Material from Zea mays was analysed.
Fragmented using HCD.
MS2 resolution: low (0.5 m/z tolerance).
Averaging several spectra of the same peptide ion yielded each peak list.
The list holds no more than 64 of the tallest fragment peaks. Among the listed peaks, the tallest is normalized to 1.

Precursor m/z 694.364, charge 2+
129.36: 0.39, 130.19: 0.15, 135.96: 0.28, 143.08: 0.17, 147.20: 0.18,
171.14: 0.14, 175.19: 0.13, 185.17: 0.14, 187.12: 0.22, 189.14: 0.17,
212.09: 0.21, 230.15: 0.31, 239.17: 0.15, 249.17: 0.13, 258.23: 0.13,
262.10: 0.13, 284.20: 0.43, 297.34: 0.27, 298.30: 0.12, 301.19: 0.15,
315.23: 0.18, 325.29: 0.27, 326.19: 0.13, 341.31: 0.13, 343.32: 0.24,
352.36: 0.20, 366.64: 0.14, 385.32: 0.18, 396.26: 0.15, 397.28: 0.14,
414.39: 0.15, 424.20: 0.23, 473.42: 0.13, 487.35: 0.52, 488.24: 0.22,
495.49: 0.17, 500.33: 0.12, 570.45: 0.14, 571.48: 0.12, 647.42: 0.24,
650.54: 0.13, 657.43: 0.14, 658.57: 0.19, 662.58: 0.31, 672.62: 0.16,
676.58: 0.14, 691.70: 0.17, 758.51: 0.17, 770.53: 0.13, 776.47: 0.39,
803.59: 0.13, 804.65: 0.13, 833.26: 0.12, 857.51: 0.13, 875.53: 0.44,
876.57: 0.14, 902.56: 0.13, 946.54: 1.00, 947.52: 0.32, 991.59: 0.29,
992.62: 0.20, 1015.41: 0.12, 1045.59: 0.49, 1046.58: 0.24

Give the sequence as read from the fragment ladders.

Precursor record: m/z 694.364 | charge 2+ | neutral mass 1386.713 Da.

Reading the y ions from the C-terminus, with water plus a proton (19.018) as the start:
y1 147.20: +128.18 = K/Q
y2 284.20: +137.00 = H
y3 385.32: +101.12 = T
y4 500.33: +115.01 = D
y5 647.42: +147.09 = F
y6 776.47: +129.05 = E
y7 875.53: +99.06 = V
y8 946.54: +71.01 = A
y9 1045.59: +99.05 = V
Going from the last y ion to the whole peptide (MH+): 342.13 = possibly R + W

b ladder, starting at 1.007 for a proton, read from the N-terminus:
b 230.15: +229.14 = possibly D + N, or K/Q + T
b 343.32: +113.17 = L/I

What the steps support is [229.14 Da]LVAVEFDTH(K/Q); they leave the rest open. L = Leu or Ile.

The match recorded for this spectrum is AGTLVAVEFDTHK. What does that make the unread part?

229.14 = AGT (calculated 229.106)
The peptide's calculated mass is 1386.714 Da.

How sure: very strong, 99%
Peak labels:
* 147.20 = y1
* 230.15 = b3
* 284.20 = y2
* 315.23 = a4
* 325.29 = b4-H2O
* 343.32 = b4
* 385.32 = y3
* 414.39 = a5
* 500.33 = y4
* 647.42 = y5
* 776.47 = y6
* 857.51 = y7-H2O
* 875.53 = y7
* 876.57 = y7 iso1
* 946.54 = y8
* 947.52 = y8 iso1
* 1045.59 = y9
* 1046.58 = y9 iso1